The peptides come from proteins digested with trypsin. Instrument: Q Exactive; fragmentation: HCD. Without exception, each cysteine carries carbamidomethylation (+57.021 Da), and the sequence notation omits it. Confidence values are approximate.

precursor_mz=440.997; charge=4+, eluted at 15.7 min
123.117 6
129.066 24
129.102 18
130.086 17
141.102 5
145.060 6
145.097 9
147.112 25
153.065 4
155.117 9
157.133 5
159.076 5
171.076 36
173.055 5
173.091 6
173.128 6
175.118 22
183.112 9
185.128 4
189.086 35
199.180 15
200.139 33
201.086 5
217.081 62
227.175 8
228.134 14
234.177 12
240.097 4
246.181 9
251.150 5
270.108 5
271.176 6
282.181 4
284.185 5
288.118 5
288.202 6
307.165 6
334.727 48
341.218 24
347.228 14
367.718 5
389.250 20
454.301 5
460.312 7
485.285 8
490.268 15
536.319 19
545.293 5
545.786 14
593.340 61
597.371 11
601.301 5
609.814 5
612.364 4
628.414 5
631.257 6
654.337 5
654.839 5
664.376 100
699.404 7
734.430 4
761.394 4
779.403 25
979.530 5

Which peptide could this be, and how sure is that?
NLLLAEQGSTHHITVK
Conf.: 99%
Other candidates: none close

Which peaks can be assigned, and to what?
- y1-H2O, 129.102
- y1-NH3, 130.086
- y1, 147.112
- a2, 200.139
- b2, 228.134
- y2, 246.181
- b3, 341.218
- y3, 347.228
- y6²⁺, 367.718
- b4, 454.301
- y4, 460.312
- y9²⁺, 490.268
- y10-H2O²⁺, 545.293
- y10-NH3²⁺, 545.786
- y5, 597.371
- y11-H2O²⁺, 609.814
- y12²⁺, 654.337
- y12²⁺ M+1, 654.839
- y6, 734.430
- y9, 979.530
Another precursor seems to contribute: TDAGFTLR (2+, m/z 440.73): y1 175.118, b2 217.081, b3 288.118, y2 288.202, y3 389.250, y4 536.319, y5 593.340, y6 664.376, y7 779.403